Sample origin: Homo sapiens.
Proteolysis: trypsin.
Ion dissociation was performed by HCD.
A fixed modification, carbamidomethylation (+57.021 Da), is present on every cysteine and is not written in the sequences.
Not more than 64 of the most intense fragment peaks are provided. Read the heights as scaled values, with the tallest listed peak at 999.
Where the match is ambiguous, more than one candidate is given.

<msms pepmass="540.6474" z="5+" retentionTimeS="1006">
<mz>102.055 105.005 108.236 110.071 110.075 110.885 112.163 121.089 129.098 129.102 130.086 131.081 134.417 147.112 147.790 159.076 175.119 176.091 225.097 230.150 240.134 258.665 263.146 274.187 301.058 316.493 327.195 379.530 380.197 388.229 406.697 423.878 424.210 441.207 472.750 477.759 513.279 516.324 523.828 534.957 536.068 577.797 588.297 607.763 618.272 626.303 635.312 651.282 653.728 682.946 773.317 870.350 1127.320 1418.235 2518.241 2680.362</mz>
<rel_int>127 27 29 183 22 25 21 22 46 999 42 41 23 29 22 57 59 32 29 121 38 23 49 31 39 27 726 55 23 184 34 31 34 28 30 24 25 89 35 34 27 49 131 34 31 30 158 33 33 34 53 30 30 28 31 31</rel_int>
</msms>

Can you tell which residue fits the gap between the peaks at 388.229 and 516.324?
The gap is 128.095, which matches lysine (K), residue mass 128.095.

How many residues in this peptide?
Its length is 23 residues.

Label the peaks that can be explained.
327.20 is y5++, 388.23 is y3+, 110.07 is immonium H, 635.31 is y10++, 588.30 is b5+, 102.06 is immonium E, 230.15 is b2+, 516.32 is y4+, 175.12 is y1+, 159.08 is internal SA, 773.32 is b14++, 577.80 is y9++, 131.08 is internal SA-CO, 424.21 is y10+++ M+1, 607.76 is b11++, 682.95 is b18+++, 406.70 is b7++, 651.28 is b12++, 423.88 is y10+++, 274.19 is y2+, 626.30 is y10-H2O++, 225.10 is internal SH, 441.21 is b8-H2O++, 513.28 is y8++, 258.67 is y4++

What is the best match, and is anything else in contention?
TKKDDSHSAEDSEDEKEDHKNVR
Confidence in the match: 0.99

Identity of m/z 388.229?
mz=388.229; ion=y3+; description=the last 3 residues (NVR), charge 1+

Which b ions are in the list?
b2, b5, b7, b11, b12, b14 and b18.